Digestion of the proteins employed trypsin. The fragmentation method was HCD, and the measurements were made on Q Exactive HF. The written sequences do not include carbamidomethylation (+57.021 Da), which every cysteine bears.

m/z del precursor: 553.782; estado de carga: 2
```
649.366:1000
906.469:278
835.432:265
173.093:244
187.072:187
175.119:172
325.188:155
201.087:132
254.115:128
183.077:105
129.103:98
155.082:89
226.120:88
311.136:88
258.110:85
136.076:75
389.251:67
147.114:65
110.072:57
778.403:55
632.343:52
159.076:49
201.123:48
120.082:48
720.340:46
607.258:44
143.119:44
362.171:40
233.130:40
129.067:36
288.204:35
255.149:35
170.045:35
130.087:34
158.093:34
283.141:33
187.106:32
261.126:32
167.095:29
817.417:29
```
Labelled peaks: 175.119 y1, 288.204 y2, 389.251 y3, 649.366 y5, 325.188 y5(2+), 778.403 y6, 835.432 y7, 906.469 y8, 201.087 b2, 158.093 y1-17, 632.343 y5-17, 817.417 y7-18, 183.077 b2-18, 254.115 b3-18, 311.136 b4-18, 173.093 a2, 129.067 AG internal, 159.076 GE-28 internal, 187.072 GE internal, 233.130 PY-28 internal, 258.110 AGE internal, 261.126 PY internal, 362.171 PYT internal, 136.076 Y immonium
Shortlist:
1) EAAGEPYTIR | 90%
PTMs: none
Bonds covered: 7 of 9
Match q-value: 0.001
Neutral mass: 1105.549 Da
Residues whose order the peaks leave open: E1-A2, P6-Y7